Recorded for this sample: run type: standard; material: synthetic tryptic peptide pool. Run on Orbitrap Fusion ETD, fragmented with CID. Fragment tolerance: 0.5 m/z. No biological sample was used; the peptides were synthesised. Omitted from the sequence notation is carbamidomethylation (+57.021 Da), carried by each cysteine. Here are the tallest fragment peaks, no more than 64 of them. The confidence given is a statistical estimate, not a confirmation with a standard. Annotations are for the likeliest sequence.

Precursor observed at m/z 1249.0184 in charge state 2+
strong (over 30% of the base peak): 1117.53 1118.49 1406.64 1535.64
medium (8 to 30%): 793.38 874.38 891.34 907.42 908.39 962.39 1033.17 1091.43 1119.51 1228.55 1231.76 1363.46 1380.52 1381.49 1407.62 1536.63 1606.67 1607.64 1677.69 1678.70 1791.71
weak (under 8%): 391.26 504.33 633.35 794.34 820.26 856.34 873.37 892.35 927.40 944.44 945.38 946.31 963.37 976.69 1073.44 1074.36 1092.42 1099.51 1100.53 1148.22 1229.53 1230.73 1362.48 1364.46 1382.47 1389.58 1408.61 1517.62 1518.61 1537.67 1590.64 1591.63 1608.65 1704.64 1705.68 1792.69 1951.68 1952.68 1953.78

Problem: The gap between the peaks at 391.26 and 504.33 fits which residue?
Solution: The peaks are 113.07 apart, matching leucine or isoleucine (L/I) with residue mass 113.08.

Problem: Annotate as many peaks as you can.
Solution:
y3+ +SER: 391.26
y4+ +L: 504.33
y5+ +E: 633.35
y6+ +C: 793.38
y7+ +N: 907.42
y9+ +PL: 1117.53
y11+ +CE: 1406.64
y12+ +E: 1535.64
y13+ +A: 1606.67
y14+ +A: 1677.69
y15+ +N: 1791.71
y16+ +C: 1951.68
y17++ +I: 1033.17
y19++ +TE: 1148.22
b7+: 820.26
b8+ +A: 891.34
b9+ +A: 962.39
b10+ +E: 1091.43
b12+ +CE: 1380.52
b14+ +PL: 1590.64
b15+ +N: 1704.64
y9-H2O+: 1099.51
y9-NH3+: 1100.53
y10-H2O+: 1228.55
y11-NH3+: 1389.58
y12-H2O+: 1517.62
b8-H2O+: 873.37
b8-NH3+: 874.38
b9-H2O+: 944.44
b9-NH3+: 945.38
b10-H2O+: 1073.44
b10-NH3+: 1074.36
b12-H2O+: 1362.48
b12-NH3+: 1363.46
y6+ isotope: 794.34
b8+ isotope: 892.35
y7+ isotope: 908.39
b9-NH3+ isotope: 946.31
b9+ isotope: 963.37
b10+ isotope: 1092.42
y9+ isotope: 1118.49
b12-NH3+ isotope: 1364.46
b12+ isotope: 1381.49
y11+ isotope: 1407.62
y12+ isotope: 1536.63
b14+ isotope: 1591.63
y13+ isotope: 1607.64
y14+ isotope: 1678.70
b15+ isotope: 1705.68
y15+ isotope: 1792.69
y16+ isotope: 1952.68

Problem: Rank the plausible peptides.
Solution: {"SDTEICNAAECEPLNCELSER": 0.99}

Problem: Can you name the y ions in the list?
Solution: y3, y4, y5, y6, y7, y9, y11, y12, y13, y14, y15, y16, y17 and y19.

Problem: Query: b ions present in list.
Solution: b7, b8, b9, b10, b12, b14 and b15.